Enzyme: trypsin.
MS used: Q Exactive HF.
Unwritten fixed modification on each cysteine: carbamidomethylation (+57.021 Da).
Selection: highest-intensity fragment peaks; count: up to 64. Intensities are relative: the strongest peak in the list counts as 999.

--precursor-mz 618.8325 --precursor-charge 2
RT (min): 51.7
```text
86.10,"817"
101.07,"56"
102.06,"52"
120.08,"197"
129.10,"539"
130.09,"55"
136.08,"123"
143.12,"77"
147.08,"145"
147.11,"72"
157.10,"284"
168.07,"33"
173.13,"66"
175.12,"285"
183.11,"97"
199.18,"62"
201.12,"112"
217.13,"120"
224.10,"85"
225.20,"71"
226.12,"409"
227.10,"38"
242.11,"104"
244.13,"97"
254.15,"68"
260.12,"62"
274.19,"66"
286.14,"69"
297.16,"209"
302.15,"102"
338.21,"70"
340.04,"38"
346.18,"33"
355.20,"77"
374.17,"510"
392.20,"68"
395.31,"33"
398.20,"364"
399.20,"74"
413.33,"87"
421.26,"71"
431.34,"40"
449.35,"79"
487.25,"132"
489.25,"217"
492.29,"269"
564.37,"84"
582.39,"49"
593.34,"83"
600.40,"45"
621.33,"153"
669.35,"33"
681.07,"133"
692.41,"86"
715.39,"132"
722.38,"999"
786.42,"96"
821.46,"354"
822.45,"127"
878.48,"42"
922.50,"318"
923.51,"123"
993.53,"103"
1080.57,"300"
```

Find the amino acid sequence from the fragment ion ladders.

At charge 2+, a precursor m/z of 618.8325 gives a neutral mass of 1235.650 Da.

y series, C-terminal residue first, counted from water plus a proton (19.018):
y1 175.12: +156.10 = R
y2 274.19: +99.07 = V
y3 421.26: +147.07 = F
y4 492.29: +71.03 = A
y5 621.33: +129.04 = E
y6 722.38: +101.05 = T
y7 821.46: +99.08 = V
y8 922.50: +101.04 = T
y9 993.53: +71.03 = A
y10 1080.57: +87.04 = S
Step from the last y ion to MH+: 156.09 = perhaps R, or G + V (order unknown)

Start at 1.007 (a proton) and follow the b series from the N-terminus:
b(n) 157.10: +156.09 = perhaps R, or G + V (order unknown)
b(n) 244.13: +87.03 = S

Putting the steps together: (156.09 Da)SATVTEAFVR. This is not a full sequence.

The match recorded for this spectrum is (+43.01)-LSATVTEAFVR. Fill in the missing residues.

156.09 = (+43.01)-L (calculated 156.090)
The whole peptide comes to 1235.651 Da, against 1235.650 measured.

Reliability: 90%
Ion assignments: Imm-L/I (86.10); Imm-E (102.06); Imm-F (120.08); a1 (129.10); b1 (157.10); internal TV-CO (173.13); y1 (175.12); internal TV-H2O (183.11); internal TV (201.12); b2-H2O (226.12); internal SAT-H2O (242.11); b2 (244.13); internal SAT (260.12); y2 (274.19); b3-H2O (297.16); b4-H2O (398.20); y3 (421.26); y4 (492.29); y5 (621.33); y6 (722.38); y7 (821.46); y8 (922.50); y9 (993.53); y10 (1080.57)